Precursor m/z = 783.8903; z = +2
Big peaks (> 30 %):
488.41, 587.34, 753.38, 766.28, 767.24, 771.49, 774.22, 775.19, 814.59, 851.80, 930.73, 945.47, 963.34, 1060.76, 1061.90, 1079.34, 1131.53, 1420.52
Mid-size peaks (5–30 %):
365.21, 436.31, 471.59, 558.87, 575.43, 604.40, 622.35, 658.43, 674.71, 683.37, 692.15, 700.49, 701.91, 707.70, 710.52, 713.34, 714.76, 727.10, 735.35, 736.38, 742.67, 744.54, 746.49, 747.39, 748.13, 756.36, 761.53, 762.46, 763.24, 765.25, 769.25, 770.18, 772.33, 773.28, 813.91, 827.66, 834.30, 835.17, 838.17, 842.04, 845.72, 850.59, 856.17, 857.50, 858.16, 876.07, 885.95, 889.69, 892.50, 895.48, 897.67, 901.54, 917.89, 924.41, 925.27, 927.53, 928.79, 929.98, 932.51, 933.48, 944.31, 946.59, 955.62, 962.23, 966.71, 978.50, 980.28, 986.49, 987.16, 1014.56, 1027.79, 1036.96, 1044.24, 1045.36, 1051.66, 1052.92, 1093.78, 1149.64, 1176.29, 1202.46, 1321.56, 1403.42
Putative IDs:
1) SNYAWMNIVNQVK | secure, 99%
PTMs: none
Elemental formula: C70H107N19O20S
Precursor error: -0.0 ppm
Ions assigned: b_12+ (1420.52), y_4+ (488.41), y_9+ (1131.53), y_8+ (945.47), y_7+ (814.59), p-H2O++ (775.19), y_5+ (587.34), b_9+ (1079.34), b_6+ (753.38), b_11+ (1321.56), b_5+ (622.35), y_10+ (1202.46), y_6+ (700.49), b_8+ (980.28), y_11++ or y_6-NH3+ (683.37), b_4+ (436.31), b_3+ (365.21), y_8+ isotope (946.59)

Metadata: Species listed for the study: Bathymodiolus thermophilus and Bathymodiolus azoricus. The protein sample was treated with trypsin for digestion. Fragment tolerance: 0.5 m/z.